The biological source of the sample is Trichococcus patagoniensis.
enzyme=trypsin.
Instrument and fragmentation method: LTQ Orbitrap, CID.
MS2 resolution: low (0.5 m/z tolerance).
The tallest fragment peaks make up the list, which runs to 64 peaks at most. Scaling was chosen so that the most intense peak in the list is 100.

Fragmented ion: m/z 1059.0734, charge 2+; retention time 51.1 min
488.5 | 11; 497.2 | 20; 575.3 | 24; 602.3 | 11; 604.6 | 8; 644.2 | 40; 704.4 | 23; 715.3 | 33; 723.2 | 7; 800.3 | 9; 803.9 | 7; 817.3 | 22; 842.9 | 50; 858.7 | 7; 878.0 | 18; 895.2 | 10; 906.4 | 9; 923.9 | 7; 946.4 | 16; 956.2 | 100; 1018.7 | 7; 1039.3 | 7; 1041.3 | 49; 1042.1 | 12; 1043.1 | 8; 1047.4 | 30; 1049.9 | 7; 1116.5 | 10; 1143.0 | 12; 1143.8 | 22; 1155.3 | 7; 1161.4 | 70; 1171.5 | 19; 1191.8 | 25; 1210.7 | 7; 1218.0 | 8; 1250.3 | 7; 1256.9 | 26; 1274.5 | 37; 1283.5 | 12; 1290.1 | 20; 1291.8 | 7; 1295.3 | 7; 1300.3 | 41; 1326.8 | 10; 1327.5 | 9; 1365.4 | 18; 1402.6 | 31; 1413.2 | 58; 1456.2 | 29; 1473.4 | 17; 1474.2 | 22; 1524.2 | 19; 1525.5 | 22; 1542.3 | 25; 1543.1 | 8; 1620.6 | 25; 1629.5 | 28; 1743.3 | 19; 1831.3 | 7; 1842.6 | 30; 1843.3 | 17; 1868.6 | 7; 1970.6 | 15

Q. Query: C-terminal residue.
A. K, lysine.

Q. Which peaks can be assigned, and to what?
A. 575.3 is y5, 704.4 is y6 +E, 817.3 is y7 +L, 946.4 is y8 +E, 1047.4 is y9 +T, 1161.4 is y10 +N, 1274.5 is y11 +L, 1402.6 is y12 +Q, 1620.6 is y14 +FA, 497.2 is b5, 644.2 is b6 +F, 715.3 is b7 +A, 956.2 is b9 +QL, 1171.5 is b11 +NT, 1300.3 is b12 +E, 1629.5 is b15 +LES, 1842.6 is b17 +NV, 800.3 is y7-NH3, 1283.5 is b12-NH3, 1049.9 is precursor-H2O^2

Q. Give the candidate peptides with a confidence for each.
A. {"AIQALFAQLNTELESNVQK": "99%"}